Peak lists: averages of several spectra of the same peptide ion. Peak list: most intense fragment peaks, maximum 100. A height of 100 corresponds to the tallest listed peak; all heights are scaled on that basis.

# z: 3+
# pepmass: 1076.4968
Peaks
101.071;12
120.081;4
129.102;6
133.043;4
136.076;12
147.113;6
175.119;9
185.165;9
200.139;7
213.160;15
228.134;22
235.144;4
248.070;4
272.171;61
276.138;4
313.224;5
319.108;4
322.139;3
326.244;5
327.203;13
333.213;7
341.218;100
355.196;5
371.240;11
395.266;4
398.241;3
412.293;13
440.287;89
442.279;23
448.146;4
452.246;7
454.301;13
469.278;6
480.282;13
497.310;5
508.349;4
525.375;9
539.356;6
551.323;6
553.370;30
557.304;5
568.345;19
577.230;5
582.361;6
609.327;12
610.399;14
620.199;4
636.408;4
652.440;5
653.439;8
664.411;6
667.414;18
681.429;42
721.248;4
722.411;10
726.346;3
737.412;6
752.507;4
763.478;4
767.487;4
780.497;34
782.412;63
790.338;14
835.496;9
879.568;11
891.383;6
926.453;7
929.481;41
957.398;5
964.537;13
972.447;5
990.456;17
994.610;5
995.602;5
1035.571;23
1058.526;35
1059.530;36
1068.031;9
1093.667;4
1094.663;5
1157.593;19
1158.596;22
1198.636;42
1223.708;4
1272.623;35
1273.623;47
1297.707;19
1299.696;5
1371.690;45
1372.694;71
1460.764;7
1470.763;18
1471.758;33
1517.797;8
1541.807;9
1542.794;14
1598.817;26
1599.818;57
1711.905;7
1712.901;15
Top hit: M(+15.99)KDGENVTVSC(+57.02)AEGDTGYVYAELLEFSVK (0.99)
Intensity explained: 16%
Backbone bonds with an ion: 17 of 28
Source protein: Phosphoenolpyruvate synthase (ppsA, P23538)
Protein positions: 444-472
Peak assignments: y(10) = 1198.64, y(9) = 1035.57, y(11) = 1297.71, b(9) = 990.46, b(7) = 790.34, y(8) = 964.54, y(4) = 480.28, y(5) = 609.33, immonium Y = 136.08, y(6) = 722.41, y(7) = 835.50, y(13) = 1517.80, b(9)-CH4SO = 926.45, y(12) = 1460.76, y(3) = 333.21, b(8) = 891.38, y(1)-H2O = 129.10, y(1) = 147.11, b(5) = 577.23, b(9)-H2O = 972.45, b(2) = 276.14, immonium F = 120.08, immonium C(cam) = 133.04, b(7)-CH4SO = 726.35

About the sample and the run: Organism: Escherichia coli. Method used for fragmentation: HCD.